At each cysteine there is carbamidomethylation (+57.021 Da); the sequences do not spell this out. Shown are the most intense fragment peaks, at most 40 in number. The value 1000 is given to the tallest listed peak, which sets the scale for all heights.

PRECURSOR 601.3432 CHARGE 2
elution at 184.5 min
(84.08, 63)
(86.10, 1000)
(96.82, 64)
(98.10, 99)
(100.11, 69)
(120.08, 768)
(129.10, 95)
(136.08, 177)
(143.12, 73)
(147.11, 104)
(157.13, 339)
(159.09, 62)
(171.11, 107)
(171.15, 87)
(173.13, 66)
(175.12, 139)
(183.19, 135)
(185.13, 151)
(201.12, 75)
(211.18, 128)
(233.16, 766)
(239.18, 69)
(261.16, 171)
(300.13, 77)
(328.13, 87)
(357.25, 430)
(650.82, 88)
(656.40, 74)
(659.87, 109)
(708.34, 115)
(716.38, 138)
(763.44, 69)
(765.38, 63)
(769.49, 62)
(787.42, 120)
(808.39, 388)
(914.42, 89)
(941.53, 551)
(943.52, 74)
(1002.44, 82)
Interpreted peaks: 147.11 (y(1) +K); 357.25 (y(3) +PL); 656.40 (y(6) +DAL); 769.49 (y(7) +L); 941.53 (y(9) +GD); 261.16 (b(2) +FL); 129.10 (y(1)-H2O); 233.16 (a(2)); 143.12 (internal LG-CO); 157.13 (internal AL-CO); 171.11 (internal LG); 185.13 (internal AL); 84.08 (imm K-NH3); 86.10 (imm L/I); 120.08 (imm F)
Proposed sequence: FLGDLDALPLK [confident]
Formula: C57H92N12O16; Calculated monoisotopic mass: 1200.6754 Da; Matched intensity: 64%; Bond coverage: 5 of 10; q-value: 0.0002; Neutral mass: 1200.672 Da; Order not fixed by the main ion series: F1-L2, G3-D4, D6-L8, P9-L10

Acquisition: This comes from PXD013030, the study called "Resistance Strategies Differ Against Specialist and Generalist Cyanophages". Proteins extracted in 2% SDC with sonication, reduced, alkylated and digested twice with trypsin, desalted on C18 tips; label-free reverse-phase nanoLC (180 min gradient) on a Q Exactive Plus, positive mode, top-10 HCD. Sample details: organism: Synechococcus; treatment: uninfected. The sample was digested using trypsin. The fragments were produced by HCD.